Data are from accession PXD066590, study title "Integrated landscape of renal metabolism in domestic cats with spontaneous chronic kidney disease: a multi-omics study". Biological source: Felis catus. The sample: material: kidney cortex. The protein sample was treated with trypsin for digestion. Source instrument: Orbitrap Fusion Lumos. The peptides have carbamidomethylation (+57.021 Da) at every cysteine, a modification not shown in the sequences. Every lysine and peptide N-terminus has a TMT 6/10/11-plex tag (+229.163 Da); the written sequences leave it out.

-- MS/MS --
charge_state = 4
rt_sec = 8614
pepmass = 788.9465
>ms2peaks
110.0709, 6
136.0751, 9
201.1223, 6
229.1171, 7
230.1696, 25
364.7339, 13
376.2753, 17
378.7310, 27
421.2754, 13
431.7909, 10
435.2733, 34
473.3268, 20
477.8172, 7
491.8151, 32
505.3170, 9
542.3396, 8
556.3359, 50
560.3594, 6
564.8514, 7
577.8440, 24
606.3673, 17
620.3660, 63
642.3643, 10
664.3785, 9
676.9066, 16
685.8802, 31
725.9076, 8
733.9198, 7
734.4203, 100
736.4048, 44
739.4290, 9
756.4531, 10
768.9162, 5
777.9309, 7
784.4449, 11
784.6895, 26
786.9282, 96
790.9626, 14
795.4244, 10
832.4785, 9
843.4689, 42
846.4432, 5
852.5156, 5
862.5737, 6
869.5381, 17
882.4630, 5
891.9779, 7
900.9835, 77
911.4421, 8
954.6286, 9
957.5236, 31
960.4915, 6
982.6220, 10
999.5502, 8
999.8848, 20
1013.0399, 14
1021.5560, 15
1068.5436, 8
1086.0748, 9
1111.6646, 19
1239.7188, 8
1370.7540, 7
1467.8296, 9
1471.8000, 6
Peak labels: 136.0751 is immonium Y | 201.1223 is internal LD-CO | 229.1171 is internal LD | 230.1696 is cleaved tag | 376.2753 is y1 | 378.7310 is b4++ | 431.7909 is y3++ | 435.2733 is b5++ | 491.8151 is b6++ | 505.3170 is y2 | 556.3359 is b7++ | 577.8440 is y5++ | 620.3660 is b8++ | 642.3643 is y6++ | 676.9066 is b9++ | 685.8802 is y7++ | 725.9076 is b10-NH3++ | 734.4203 is b10++ | 736.4048 is y8++ | 739.4290 is b4-NH3 | 756.4531 is b4 | 784.4449 is parent-H2O++++ | 784.6895 is parent-NH3++++ | 786.9282 is y9++ | 790.9626 is b11++ | 832.4785 is b12-H2O++ | 843.4689 is y10++ | 852.5156 is b5-NH3 | 862.5737 is y3 | 869.5381 is b5 | 891.9779 is y11-H2O++ | 900.9835 is y11++ | 954.6286 is a6 | 957.5236 is y12++ | 982.6220 is b6 | 1013.0399 is y13-NH3++ | 1021.5560 is y13++ | 1086.0748 is y14++ | 1111.6646 is b7 | 1239.7188 is b8 | 1370.7540 is y7 | 1467.8296 is b10 | 1471.8000 is y8
Candidates, best first:
* RIQEIIEQLDITTSEYEKEK | 0.99
Monoisotopic mass: 3151.7585 Da
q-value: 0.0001
From protein: 60 kDa heat shock protein, mitochondrial (A0ABI7YC12)
Position in protein: 360-379
Neutral mass: 3151.757 Da
Residues the ladder does not order: R1-E4, Y16-E17